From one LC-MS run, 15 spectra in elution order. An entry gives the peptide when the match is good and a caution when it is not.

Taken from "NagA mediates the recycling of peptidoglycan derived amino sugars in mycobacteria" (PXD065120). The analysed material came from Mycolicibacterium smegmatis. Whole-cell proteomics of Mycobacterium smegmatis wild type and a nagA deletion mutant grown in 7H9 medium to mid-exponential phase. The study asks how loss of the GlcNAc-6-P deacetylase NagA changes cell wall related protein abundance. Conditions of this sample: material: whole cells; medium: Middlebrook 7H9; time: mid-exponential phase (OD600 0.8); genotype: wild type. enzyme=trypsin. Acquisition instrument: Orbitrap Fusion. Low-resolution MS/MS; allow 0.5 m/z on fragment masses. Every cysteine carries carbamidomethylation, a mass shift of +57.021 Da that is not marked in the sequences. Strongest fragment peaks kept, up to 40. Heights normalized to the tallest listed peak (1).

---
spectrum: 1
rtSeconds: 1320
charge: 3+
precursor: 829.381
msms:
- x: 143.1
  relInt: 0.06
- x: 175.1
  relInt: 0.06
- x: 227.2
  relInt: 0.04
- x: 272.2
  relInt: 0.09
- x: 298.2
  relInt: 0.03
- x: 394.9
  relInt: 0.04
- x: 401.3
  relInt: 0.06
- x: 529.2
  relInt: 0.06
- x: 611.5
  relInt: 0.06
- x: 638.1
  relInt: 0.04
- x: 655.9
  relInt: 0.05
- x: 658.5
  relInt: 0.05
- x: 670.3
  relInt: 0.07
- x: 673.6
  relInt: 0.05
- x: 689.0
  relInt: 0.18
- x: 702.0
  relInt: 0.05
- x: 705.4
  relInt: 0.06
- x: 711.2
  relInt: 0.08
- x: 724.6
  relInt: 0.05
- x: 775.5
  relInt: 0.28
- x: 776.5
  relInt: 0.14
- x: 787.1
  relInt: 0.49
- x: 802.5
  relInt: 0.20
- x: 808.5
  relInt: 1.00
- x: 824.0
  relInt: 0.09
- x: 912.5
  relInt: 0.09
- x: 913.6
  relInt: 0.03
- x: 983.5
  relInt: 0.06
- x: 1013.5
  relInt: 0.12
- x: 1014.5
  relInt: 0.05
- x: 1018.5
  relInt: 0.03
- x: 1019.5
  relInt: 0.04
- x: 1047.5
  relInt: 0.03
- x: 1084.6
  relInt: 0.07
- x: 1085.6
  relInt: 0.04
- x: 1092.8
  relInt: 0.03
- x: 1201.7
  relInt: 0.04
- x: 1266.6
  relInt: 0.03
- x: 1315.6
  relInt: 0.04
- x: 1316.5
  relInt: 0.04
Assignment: RVAGSM(+15.99)VASGDM(+15.99)AHATHPNYPER (0.90)
What each peak is: 175.1 y1, 401.3 y3, 775.5 y6, 912.5 y7, 1013.5 y8, 1084.6 y9, 611.5 y10++, 394.9 b8++, 1047.5 b11, 776.5 y6 M+1, 913.6 y7 M+1, 1014.5 y8 M+1, 1085.6 y9 M+1

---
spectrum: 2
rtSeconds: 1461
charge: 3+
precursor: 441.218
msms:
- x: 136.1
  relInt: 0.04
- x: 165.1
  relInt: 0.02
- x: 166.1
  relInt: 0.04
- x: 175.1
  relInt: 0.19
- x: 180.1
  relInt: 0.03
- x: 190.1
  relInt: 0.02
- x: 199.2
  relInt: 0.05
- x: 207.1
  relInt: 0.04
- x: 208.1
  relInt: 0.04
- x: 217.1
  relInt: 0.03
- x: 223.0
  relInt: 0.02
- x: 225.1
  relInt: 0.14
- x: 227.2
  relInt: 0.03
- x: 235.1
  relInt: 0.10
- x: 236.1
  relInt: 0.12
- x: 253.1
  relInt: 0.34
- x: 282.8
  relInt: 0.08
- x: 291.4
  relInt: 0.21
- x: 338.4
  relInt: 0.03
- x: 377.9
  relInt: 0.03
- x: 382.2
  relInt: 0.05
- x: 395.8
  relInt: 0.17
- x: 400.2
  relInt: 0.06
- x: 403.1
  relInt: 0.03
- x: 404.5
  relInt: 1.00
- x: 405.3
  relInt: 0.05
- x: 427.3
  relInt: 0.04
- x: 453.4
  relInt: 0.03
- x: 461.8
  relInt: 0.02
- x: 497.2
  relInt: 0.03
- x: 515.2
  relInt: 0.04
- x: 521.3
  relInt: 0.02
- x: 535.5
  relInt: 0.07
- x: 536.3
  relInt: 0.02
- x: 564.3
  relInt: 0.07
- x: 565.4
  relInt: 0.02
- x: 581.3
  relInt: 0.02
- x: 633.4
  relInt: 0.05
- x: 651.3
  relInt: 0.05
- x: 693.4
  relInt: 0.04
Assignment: DHFDPEHLRR (0.99)
What each peak is: 175.1 y1, 581.3 y4, 291.4 y4++, 404.5 y6++, 461.8 y7++, 535.5 y8++, 253.1 b2, 400.2 b3, 515.2 b4, 427.3 y3-NH3, 235.1 b2-H2O, 236.1 b2-NH3, 382.2 b3-H2O, 497.2 b4-H2O, 225.1 a2

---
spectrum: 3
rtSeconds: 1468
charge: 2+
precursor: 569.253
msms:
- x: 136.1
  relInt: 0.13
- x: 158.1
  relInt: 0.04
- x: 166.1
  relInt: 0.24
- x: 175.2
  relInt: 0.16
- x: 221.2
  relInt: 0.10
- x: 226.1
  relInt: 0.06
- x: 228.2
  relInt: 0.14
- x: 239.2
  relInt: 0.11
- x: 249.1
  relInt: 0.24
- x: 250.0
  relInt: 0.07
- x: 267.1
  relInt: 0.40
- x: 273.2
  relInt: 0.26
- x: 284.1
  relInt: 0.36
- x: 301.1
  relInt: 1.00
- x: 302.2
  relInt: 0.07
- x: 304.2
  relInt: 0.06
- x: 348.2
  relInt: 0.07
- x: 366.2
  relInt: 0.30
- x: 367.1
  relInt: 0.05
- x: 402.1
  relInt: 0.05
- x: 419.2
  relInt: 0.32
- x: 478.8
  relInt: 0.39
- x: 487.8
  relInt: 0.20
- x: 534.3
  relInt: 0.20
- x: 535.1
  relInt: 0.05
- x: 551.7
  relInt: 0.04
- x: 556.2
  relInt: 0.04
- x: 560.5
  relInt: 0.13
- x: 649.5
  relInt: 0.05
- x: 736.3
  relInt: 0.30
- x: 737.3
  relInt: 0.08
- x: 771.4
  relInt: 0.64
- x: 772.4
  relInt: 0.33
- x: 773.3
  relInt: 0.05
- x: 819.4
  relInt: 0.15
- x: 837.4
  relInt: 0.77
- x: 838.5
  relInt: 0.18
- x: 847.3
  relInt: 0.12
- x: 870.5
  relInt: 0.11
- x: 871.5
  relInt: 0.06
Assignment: YHTSDDIMR (0.99)
What each peak is: 175.2 y1, 419.2 y3, 534.3 y4, 736.3 y6, 837.4 y7, 487.8 y8++, 301.1 b2, 158.1 y1-NH3, 819.4 y7-H2O, 273.2 a2, 560.5 prec-H2O++, 535.1 y4 M+1, 737.3 y6 M+1, 838.5 y7 M+1

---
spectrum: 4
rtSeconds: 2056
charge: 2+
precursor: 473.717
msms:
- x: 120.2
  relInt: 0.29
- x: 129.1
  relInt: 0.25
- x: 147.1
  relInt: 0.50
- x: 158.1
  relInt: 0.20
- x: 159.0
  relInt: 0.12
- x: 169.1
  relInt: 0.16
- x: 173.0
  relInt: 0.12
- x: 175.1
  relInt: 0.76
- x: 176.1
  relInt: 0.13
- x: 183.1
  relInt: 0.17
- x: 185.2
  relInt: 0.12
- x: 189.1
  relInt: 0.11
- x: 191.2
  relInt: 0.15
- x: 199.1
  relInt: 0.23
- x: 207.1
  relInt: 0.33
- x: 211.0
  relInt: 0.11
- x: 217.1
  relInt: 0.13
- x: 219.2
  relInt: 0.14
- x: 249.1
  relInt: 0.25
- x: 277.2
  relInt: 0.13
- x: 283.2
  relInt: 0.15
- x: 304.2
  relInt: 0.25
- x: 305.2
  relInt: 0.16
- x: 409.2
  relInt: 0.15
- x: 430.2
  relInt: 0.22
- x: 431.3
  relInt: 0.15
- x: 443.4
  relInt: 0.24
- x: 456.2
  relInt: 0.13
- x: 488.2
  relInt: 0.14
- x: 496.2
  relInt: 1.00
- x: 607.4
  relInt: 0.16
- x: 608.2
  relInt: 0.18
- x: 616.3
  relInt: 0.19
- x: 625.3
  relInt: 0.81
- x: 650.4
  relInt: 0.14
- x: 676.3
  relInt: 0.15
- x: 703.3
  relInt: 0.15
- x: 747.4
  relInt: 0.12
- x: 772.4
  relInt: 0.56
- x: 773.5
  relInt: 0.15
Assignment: SSFESSFR (0.99)
What each peak is: 409.2 y3, 496.2 y4, 625.3 y5, 772.4 y6, 430.2 y7++, 147.1 a2, 158.1 y1-NH3 or b2-NH3, 175.1 y1 or b2, 304.2 b3-H2O or y2-H2O, 120.2 imm(F), 773.5 y6 M+1

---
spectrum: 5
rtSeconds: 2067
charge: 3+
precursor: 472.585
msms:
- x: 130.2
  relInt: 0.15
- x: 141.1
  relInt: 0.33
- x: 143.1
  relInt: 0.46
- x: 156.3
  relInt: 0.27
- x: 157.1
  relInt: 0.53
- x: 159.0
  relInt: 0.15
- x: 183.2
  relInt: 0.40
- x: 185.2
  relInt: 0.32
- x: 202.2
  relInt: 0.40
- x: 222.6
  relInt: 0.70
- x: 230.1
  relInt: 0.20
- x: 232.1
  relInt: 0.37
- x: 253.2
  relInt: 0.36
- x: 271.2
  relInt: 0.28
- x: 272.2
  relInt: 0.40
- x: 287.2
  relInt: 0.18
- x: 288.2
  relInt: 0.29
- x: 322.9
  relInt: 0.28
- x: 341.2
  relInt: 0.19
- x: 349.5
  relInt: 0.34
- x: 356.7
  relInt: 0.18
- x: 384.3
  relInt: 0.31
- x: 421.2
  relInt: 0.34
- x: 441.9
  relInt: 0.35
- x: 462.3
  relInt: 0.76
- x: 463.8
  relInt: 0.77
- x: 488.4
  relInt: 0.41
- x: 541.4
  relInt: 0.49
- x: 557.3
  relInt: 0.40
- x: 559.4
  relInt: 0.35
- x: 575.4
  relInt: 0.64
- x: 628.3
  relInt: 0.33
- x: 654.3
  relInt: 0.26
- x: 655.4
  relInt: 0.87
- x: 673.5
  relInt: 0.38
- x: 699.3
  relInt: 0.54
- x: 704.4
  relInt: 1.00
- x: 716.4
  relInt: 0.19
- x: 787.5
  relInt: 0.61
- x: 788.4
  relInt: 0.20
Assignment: RFATLDHLTEGR (0.90)
What each peak is: 232.1 y2, 462.3 y4, 575.4 y5, 288.2 y5++, 356.7 y6++, 704.4 b6, 421.2 b7++, 157.1 y1-H2O, 287.2 b2-NH3

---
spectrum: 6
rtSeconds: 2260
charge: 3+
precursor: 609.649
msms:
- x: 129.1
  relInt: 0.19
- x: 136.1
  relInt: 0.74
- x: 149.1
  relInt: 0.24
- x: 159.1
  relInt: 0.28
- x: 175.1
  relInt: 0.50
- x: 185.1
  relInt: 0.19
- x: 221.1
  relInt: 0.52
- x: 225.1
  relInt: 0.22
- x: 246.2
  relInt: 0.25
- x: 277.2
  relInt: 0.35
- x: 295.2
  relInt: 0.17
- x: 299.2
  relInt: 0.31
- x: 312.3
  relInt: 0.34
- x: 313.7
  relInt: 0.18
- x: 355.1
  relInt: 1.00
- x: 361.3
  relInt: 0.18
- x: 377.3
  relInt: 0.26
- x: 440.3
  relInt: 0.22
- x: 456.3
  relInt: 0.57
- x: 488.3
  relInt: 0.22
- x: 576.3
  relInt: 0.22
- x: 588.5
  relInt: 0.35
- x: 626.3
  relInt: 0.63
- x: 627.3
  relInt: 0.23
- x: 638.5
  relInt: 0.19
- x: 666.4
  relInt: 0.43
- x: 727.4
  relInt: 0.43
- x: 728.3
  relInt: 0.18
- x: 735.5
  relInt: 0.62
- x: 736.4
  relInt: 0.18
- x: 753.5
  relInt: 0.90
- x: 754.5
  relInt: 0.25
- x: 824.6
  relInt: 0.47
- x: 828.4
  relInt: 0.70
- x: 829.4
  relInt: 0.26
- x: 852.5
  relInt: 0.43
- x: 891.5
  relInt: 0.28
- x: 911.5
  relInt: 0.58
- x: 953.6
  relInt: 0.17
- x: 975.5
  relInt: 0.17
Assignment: LRDAPLSVM(+15.99)TTWQHR (0.99)
What each peak is: 175.1 y1, 312.3 y2, 440.3 y3, 626.3 y4, 313.7 y4++, 727.4 y5, 828.4 y6, 975.5 y7, 488.3 y7++, 136.1 b2++, 456.3 b4, 277.2 b5++, 666.4 b6, 753.5 b7, 377.3 b7++, 852.5 b8, 295.2 y2-NH3, 735.5 b7-H2O, 159.1 imm(W), 627.3 y4 M+1, 728.3 y5 M+1, 736.4 b7-H2O M+1, 754.5 b7 M+1, 829.4 y6 M+1

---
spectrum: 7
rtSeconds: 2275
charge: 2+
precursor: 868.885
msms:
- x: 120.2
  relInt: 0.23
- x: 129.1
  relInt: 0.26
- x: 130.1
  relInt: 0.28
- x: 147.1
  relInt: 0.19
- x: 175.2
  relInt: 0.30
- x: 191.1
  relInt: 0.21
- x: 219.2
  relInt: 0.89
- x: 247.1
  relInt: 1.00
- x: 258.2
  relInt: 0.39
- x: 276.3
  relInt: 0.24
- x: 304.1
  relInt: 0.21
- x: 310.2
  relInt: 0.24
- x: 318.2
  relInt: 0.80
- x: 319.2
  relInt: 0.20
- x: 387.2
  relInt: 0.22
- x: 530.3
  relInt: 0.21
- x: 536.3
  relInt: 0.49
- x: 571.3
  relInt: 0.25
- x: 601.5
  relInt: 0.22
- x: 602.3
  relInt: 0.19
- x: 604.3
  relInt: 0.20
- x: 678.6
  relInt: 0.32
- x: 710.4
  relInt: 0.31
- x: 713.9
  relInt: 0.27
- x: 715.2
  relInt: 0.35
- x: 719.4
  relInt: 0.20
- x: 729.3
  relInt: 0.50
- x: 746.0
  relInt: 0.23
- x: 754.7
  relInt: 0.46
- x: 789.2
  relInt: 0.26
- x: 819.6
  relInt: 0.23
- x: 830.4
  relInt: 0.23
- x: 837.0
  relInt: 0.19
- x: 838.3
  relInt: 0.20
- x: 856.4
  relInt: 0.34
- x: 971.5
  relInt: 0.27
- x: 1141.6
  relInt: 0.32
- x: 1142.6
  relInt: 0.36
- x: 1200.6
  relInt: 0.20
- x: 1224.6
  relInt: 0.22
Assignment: VFAMM(+15.99)GIDHDEAQEK (0.65) / VFAM(+15.99)MGIDHDEAQEK (0.35)
The doubt is over which residue is modified.
What each peak is, assuming the first: 147.1 y1, 276.3 y2, 604.3 y5, 719.4 y6, 856.4 y7, 971.5 y8, 1141.6 y10, 571.3 y10++, 710.4 y12++, 746.0 y13++, 819.6 y14++, 247.1 b2, 318.2 b3, 129.1 y1-H2O, 130.1 y1-NH3, 258.2 y2-H2O, 387.2 y3-NH3, 219.2 a2, 120.2 imm(F)

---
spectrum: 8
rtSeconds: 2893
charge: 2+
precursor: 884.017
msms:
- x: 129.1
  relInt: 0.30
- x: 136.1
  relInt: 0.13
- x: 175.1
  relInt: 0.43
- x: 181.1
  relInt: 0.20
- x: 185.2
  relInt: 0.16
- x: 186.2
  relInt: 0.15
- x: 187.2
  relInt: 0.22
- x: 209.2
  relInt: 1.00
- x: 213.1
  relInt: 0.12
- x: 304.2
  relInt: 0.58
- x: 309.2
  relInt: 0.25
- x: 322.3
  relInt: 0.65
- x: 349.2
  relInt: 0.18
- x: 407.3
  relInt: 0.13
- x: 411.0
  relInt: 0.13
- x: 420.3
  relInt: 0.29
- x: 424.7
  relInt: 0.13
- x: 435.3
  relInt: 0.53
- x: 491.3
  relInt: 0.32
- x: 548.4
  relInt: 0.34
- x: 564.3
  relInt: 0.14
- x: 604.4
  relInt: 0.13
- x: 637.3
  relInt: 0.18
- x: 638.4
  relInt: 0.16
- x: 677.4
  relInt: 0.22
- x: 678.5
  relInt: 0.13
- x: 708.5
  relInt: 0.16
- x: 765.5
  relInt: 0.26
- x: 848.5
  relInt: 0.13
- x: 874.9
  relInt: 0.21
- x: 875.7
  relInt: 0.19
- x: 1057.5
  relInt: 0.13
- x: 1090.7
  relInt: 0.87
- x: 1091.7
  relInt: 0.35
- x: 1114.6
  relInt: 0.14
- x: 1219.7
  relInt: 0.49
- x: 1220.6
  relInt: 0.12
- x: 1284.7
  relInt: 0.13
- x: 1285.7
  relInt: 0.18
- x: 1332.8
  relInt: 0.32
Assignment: HAILIEPLATPVHTVR (0.90)
What each peak is: 175.1 y1, 708.5 y6, 1090.7 y10, 1219.7 y11, 1332.8 y12, 209.2 b2, 322.3 b3, 435.3 b4, 548.4 b5, 677.4 b6, 304.2 b3-H2O, 181.1 a2, 407.3 a4, 874.9 prec-H2O++, 678.5 b6 M+1, 1091.7 y10 M+1, 1220.6 y11 M+1

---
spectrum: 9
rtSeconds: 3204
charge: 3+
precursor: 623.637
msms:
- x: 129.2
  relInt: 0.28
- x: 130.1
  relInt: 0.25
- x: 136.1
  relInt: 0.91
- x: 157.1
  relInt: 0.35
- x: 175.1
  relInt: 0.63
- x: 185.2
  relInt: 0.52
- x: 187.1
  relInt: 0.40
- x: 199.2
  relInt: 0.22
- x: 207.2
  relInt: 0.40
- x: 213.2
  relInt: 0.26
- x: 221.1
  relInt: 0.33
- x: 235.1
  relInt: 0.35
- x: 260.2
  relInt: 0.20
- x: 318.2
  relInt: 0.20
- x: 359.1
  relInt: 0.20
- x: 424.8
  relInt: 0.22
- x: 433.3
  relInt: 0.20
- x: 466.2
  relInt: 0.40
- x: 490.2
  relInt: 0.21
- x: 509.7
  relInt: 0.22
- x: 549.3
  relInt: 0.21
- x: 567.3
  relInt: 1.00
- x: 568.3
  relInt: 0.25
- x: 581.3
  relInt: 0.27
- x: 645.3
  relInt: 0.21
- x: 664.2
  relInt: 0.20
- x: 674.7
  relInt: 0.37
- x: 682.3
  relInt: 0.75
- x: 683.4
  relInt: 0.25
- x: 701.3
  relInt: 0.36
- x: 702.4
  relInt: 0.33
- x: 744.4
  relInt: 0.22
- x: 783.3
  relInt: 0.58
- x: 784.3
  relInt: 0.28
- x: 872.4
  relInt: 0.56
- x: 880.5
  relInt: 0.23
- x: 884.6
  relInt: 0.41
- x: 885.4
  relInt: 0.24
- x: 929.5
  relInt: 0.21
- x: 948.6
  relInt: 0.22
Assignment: VAHCLYAGLTTDTGSFR (0.99)
What each peak is: 175.1 y1, 466.2 y4, 567.3 y5, 682.3 y6, 783.3 y7, 884.6 y8, 701.3 y13++, 581.3 b5, 744.4 b6, 872.4 b8, 157.1 y1-H2O, 549.3 y5-H2O, 490.2 y9-H2O++, 136.1 imm(Y), 568.3 y5 M+1, 683.4 y6 M+1, 784.3 y7 M+1

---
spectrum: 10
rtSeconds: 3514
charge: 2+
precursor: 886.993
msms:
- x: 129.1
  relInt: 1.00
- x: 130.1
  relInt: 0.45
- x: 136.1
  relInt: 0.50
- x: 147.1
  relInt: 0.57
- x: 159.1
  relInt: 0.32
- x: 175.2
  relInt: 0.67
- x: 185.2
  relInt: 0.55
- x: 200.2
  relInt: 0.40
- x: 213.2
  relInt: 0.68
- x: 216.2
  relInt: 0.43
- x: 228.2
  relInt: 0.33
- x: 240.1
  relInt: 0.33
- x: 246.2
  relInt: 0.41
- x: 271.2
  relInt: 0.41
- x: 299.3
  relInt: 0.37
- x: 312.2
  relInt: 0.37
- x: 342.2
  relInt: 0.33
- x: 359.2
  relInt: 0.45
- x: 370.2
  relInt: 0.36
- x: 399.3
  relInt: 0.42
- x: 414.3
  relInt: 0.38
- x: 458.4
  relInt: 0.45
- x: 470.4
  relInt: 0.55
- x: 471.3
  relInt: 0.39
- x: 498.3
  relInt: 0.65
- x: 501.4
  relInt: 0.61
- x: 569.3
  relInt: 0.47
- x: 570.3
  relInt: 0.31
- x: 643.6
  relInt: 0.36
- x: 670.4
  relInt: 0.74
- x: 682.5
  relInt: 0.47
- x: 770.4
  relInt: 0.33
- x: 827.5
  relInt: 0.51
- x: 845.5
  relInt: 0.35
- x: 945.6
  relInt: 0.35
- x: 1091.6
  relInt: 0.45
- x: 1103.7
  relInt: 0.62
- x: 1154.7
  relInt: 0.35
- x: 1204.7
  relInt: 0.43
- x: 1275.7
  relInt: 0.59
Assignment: KAGAAVALYEEPDVLVK (0.99)
What each peak is: 147.1 y1, 246.2 y2, 359.2 y3, 458.4 y4, 670.4 y6, 1091.6 y9, 1204.7 y10, 1275.7 y11, 200.2 b2, 399.3 b5, 498.3 b6, 569.3 b7, 682.5 b8, 845.5 b9, 1103.7 b11, 129.1 y1-H2O, 228.2 y2-H2O, 240.1 b3-NH3, 827.5 b9-H2O, 136.1 imm(Y)

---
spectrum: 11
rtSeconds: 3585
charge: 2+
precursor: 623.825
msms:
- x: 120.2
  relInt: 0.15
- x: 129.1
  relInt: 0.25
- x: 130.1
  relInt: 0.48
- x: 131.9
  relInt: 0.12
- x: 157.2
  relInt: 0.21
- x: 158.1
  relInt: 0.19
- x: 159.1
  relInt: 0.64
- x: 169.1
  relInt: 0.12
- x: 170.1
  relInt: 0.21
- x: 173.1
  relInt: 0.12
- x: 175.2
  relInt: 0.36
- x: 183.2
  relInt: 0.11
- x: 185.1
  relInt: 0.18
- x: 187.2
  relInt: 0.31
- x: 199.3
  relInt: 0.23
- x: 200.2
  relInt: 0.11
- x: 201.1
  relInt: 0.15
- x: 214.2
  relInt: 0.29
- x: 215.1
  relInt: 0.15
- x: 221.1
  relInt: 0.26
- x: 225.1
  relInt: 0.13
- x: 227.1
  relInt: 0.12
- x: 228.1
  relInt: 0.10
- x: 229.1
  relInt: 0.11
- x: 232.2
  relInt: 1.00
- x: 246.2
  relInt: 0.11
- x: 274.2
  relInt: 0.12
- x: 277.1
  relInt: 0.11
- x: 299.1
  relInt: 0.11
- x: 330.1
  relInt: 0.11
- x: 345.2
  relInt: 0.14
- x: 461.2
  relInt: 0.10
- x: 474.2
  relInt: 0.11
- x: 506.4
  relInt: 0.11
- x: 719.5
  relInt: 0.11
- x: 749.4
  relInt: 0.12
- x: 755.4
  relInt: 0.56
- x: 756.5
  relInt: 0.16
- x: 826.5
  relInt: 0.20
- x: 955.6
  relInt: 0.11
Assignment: GSFEAPLVVGDR (0.90)
What each peak is: 175.2 y1, 755.4 y7, 826.5 y8, 955.6 y9, 157.2 y1-H2O, 274.2 b3-H2O, 474.2 b5-H2O, 330.1 y6++ or y3-NH3, 120.2 imm(F), 756.5 y7 M+1

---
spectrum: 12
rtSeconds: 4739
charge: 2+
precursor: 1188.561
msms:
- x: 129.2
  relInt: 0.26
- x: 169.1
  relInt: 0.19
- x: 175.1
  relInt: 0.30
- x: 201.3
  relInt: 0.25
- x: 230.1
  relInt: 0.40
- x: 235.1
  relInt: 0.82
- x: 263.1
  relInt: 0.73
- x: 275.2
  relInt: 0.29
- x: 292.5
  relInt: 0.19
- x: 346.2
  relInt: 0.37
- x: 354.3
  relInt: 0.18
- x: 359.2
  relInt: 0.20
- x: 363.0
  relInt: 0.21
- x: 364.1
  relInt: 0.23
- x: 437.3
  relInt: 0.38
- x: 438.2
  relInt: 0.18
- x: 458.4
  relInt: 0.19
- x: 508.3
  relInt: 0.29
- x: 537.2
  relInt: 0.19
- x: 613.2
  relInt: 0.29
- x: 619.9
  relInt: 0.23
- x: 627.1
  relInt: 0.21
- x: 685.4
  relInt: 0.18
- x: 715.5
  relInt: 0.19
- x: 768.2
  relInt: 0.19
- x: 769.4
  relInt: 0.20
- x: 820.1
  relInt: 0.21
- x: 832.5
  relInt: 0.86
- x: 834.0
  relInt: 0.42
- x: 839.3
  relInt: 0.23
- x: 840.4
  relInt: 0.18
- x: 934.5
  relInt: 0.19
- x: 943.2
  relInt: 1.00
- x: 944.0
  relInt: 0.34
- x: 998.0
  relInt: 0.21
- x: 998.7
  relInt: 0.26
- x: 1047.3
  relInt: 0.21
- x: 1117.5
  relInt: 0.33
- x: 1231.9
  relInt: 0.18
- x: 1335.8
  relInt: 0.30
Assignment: DFTQPGGPQAFIYDASENYKK (0.90)
What each peak is: 275.2 y2, 438.2 y3, 839.3 y7, 1117.5 y9, 943.2 y17++, 263.1 b2, 364.1 b3, 998.0 y18-H2O++, 346.2 b3-H2O, 235.1 a2

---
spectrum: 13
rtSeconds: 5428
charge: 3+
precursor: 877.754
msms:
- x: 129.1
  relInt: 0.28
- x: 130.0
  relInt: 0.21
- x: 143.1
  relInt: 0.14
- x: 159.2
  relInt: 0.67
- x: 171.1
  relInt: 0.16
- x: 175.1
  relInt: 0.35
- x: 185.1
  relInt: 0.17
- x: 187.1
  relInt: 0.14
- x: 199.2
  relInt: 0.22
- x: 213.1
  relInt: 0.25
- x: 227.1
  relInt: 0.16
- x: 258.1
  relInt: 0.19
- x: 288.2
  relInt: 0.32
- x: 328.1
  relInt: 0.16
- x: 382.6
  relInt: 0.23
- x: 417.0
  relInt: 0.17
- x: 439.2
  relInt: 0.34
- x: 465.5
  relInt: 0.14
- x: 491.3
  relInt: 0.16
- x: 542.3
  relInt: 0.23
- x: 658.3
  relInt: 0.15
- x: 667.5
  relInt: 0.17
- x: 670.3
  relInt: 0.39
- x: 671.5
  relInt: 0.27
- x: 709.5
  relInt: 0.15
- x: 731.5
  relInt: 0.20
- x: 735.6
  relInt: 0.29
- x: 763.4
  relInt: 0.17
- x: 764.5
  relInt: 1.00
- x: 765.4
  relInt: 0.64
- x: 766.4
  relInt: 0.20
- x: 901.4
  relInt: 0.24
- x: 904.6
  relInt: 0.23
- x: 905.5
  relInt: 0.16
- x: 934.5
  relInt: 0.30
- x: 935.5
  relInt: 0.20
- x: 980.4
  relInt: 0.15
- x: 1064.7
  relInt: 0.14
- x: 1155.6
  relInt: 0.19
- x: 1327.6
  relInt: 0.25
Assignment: TRWPEPETVDDWGQGIPLDYTR (0.90)
What each peak is: 175.1 y1, 439.2 y3, 667.5 y5, 764.5 y6, 934.5 y8, 258.1 b2, 670.3 b5, 980.4 b8-NH3, 159.2 imm(W), 765.4 y6 M+1, 935.5 y8 M+1

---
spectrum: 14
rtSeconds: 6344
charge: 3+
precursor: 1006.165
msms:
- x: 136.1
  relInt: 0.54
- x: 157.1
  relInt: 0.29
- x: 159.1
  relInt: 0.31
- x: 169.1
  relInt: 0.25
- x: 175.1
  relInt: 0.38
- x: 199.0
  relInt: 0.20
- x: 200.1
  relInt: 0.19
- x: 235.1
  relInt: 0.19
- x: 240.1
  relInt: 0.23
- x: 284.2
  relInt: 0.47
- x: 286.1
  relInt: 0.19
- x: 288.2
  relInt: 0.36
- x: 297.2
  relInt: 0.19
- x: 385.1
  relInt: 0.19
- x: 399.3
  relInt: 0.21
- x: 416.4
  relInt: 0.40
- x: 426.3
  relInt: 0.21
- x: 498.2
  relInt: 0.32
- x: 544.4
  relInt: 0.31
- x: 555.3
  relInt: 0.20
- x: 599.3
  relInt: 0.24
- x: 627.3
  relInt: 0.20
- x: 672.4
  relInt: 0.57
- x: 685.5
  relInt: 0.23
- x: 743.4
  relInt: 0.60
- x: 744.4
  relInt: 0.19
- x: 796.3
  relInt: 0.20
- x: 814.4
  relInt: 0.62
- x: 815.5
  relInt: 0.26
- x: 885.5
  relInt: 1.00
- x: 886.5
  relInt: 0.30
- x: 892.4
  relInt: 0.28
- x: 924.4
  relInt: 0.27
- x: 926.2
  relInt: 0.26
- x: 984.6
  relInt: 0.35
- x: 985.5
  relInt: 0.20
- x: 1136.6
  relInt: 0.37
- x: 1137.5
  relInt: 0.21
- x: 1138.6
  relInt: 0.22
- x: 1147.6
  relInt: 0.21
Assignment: GVTWVQDAWVEPADVDTYVAAAQQGALR (0.90)
What each peak is: 175.1 y1, 288.2 y2, 416.4 y4, 544.4 y5, 672.4 y6, 743.4 y7, 814.4 y8, 885.5 y9, 984.6 y10, 1147.6 y11, 157.1 b2, 240.1 b3-H2O, 426.3 b4-H2O, 136.1 imm(Y), 159.1 imm(W), 744.4 y7 M+1, 815.5 y8 M+1, 886.5 y9 M+1, 985.5 y10 M+1

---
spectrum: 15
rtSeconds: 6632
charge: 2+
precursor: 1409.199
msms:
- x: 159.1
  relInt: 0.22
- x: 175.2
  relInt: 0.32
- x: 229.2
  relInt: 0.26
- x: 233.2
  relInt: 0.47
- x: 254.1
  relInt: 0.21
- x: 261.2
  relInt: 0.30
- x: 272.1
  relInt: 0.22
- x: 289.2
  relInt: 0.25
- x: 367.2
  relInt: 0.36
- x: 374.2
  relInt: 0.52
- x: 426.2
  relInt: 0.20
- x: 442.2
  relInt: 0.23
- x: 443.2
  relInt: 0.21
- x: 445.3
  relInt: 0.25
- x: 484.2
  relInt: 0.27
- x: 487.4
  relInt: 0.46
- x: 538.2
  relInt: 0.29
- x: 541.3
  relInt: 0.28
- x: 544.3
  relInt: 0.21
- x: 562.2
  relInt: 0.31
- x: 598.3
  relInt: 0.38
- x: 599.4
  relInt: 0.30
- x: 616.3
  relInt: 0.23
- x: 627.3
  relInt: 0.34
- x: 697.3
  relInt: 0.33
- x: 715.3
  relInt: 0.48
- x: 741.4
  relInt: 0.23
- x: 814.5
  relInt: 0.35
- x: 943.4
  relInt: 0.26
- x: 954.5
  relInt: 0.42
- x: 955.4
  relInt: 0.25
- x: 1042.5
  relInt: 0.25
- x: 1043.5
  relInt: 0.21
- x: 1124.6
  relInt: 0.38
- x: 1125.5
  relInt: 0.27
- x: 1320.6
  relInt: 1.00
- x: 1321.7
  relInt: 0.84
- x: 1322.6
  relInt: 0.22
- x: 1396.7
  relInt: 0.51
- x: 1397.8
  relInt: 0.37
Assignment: DGDTLGGVVEVVADGLPVGLGSFTSGENR (0.90)
What each peak is: 175.2 y1, 289.2 y2, 562.2 y5, 954.5 y9, 1124.6 y11, 1320.6 y13, 616.3 b7, 715.3 b8, 814.5 b9, 943.4 b10, 1042.5 b11, 272.1 y2-NH3, 544.3 y5-H2O, 484.2 b5-H2O, 541.3 b6-H2O, 598.3 b7-H2O, 697.3 b8-H2O, 955.4 y9 M+1, 1043.5 b11 M+1, 1125.5 y11 M+1, 1321.7 y13 M+1